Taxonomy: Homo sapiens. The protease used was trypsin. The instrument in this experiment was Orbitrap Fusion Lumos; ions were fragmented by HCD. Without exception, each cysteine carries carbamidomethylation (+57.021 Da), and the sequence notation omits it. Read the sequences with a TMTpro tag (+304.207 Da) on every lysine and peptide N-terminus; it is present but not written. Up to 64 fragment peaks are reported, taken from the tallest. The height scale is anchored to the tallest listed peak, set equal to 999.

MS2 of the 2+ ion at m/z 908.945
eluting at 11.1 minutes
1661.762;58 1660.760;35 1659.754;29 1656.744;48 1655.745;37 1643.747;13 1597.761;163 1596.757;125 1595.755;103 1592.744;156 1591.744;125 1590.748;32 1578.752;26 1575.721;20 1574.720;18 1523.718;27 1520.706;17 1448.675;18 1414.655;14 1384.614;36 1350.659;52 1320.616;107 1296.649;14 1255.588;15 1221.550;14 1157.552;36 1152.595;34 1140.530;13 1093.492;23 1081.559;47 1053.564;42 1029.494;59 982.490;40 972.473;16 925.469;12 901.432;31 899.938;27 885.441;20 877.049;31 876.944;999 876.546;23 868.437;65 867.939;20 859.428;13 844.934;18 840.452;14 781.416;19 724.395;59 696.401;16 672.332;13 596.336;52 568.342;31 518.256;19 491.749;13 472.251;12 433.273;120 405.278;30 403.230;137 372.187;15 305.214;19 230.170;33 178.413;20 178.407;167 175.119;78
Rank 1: QYQGSGGVAM[+15.9949]DVER - very strong
Mods: oxidation on M10
Elemental formula: C69[13C]7H122N20[15N]2O27S
Source protein: Transmembrane protein 222 (TMEM222, Q9H0R3)
Observed mass: 1815.875 Da
Annotated peaks:
1661.762;58 [?] 1660.760;35 [?] 1659.754;29 [?] 1656.744;48 [?] 1655.745;37 [?] 1643.747;13 [?] 1597.761;163 [?] 1596.757;125 [?] 1595.755;103 [?] 1592.744;156 [?] 1591.744;125 [?] 1590.748;32 [?] 1578.752;26 [?] 1575.721;20 [?] 1574.720;18 [?] 1523.718;27 [?] 1520.706;17 [?] 1448.675;18 [?] 1414.655;14 [b11] 1384.614;36 [y13] 1350.659;52 [b11-CH4SO] 1320.616;107 [y13-CH4SO] 1296.649;14 [?] 1255.588;15 [?] 1221.550;14 [y12] 1157.552;36 [y12-CH4SO] 1152.595;34 [b9] 1140.530;13 [?] 1093.492;23 [y11] 1081.559;47 [b8] 1053.564;42 [a8] 1029.494;59 [y11-CH4SO] 982.490;40 [b7] 972.473;16 [y10-CH4SO] 925.469;12 [b6] 901.432;31 [?] 899.938;27 [p-H2O²⁺] 885.441;20 [y9-CH4SO] 877.049;31 [?] 876.944;999 [p-CH4SO²⁺] 876.546;23 [?] 868.437;65 [?] 867.939;20 [?] 859.428;13 [?] 844.934;18 [?] 840.452;14 [?] 781.416;19 [b4] 724.395;59 [b3] 696.401;16 [a3] 672.332;13 [y6-CH4SO] 596.336;52 [b2] 568.342;31 [a2] 518.256;19 [y4] 491.749;13 [?] 472.251;12 [?] 433.273;120 [b1] 405.278;30 [a1] 403.230;137 [y3] 372.187;15 [?] 305.214;19 [intact tag] 230.170;33 [?] 178.413;20 [?] 178.407;167 [?] 175.119;78 [y1]